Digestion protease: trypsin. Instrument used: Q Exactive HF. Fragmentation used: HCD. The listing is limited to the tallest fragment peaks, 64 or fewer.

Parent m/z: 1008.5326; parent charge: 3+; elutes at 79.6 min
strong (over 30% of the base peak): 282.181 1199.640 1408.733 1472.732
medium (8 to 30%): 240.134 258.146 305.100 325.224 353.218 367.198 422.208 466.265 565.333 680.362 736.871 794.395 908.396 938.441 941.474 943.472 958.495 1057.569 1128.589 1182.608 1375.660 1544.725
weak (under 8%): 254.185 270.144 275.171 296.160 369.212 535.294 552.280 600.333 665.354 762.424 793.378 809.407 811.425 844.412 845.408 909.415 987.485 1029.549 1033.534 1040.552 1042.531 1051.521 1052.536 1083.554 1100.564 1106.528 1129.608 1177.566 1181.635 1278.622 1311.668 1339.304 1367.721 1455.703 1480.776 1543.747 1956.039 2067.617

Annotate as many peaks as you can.
y13 1472.732
y13-CH4SO 1408.733
int. PAL 282.181
b12 1199.640
y12 1375.660
y13++ 736.871
int. PPTAV 466.265
int. AAP 240.134
int. APAL 353.218
b9 958.495
b4-NH3 367.198
b10 1057.569
y7 908.396
b11 1128.589
y2-NH3 258.146
y3 422.208
b8-NH3 794.395
int. PPTAVV 565.333
b9-NH3 941.474
b12-NH3 1182.608
y8-CH4SO 943.472
y9-CH4SO 1042.531
y6 793.378
y9 1106.528
y14 1543.747
int. PPT 296.160
y4 535.294
y25-H2O++ 1311.668
b10-NH3 1040.552
b8 811.425
y2 275.171
int. PTA 270.144
int. PTAV 369.212
b6-NH3 552.280
y11 1278.622
y10 1177.566
y13-NH3 1455.703
b7-NH3 665.354
b14 1367.721
b12-H2O 1181.635
y20++ 1033.534
y5-CH4SO 600.333

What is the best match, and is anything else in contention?
LVGNNALEFVAAPALAPPTAVVDEELM(+15.99)QK
ID confidence: 99%

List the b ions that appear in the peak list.
b8, b9, b10, b11, b12 and b14.

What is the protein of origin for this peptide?
GTP-binding nuclear protein (SMACR_04844, A0A8S8ZV73), residues 163 to 191; the same sequence is also encoded elsewhere (other genes: 1).

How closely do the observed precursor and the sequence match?
The expected m/z is 1008.5301, making the error +2.5 ppm.

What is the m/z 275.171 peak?
m/z 275.171: y2, the last 2 residues (QK), charge 1+.